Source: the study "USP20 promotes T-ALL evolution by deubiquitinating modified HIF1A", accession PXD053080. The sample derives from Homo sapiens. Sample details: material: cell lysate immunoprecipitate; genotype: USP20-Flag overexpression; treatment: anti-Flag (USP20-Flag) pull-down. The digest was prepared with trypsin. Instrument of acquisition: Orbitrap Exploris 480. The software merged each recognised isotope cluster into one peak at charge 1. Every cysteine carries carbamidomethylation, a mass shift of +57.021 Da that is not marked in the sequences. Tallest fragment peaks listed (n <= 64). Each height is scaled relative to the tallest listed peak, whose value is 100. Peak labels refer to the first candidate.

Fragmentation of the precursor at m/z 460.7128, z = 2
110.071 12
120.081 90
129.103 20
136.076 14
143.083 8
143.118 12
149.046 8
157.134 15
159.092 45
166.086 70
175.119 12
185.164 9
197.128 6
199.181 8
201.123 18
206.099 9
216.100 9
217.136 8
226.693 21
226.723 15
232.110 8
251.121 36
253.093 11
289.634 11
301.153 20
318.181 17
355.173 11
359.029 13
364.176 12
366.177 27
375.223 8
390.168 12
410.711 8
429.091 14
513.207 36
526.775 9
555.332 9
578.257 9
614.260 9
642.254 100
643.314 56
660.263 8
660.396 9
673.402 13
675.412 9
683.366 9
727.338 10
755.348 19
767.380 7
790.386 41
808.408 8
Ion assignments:
166.086 → y1
253.093 → b2
366.177 → b3
642.254 → b5
578.257 → b5-64
614.260 → a5
390.168 → internal IM(ox)E
110.071 → Imm-H
120.081 → Imm-F
Plausible peptides:
* DHIM(ox)EIF: 0.98
Modified residues: oxidation on M4
Elemental formula: C41H61N9O13S
Monoisotopic mass: 919.4110 Da
Mass error: +0.1 ppm
Share of listed intensity explained: 35%
Cleavages seen: 4 of 6
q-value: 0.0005
Taxon: Homo sapiens
Specificity: one end was not made by the enzyme
Stretches of unproven order: D1-H2, M4-E5